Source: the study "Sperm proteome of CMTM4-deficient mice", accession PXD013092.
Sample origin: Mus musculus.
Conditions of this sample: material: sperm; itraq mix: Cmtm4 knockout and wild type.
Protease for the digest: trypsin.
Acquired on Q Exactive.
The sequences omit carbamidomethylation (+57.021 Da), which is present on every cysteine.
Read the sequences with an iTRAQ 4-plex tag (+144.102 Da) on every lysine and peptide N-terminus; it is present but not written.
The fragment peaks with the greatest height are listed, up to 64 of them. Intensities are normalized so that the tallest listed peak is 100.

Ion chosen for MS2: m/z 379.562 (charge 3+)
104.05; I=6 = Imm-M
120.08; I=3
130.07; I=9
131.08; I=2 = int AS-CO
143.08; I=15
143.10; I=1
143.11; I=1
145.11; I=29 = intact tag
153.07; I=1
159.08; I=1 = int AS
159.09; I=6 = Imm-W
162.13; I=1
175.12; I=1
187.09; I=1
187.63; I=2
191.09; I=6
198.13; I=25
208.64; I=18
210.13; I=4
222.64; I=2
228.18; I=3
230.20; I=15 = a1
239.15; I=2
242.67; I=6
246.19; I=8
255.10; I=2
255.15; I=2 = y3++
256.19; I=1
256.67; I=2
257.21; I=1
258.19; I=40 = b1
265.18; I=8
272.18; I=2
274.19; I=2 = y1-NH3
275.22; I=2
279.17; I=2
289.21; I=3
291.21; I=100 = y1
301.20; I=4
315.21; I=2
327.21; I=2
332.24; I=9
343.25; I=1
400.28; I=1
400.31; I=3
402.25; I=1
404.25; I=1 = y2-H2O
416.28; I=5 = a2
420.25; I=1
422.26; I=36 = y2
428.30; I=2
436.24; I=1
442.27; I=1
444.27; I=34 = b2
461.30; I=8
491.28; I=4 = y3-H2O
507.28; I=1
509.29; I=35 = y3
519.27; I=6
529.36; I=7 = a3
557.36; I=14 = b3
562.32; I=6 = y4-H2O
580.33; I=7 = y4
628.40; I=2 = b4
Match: LWIASMK
Estimated confidence: 99%
Other candidates: -
Elemental formula: C48[13C]6H89N11[15N]2O11S
Calculated mass: 1135.6667 Da
Share of listed intensity explained: 67%
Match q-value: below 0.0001
Source protein: Glutathione S-transferase omega-2 (Gsto2, Q8K2Q2)
Taxon: Mus musculus
Observed mass: 1135.664 Da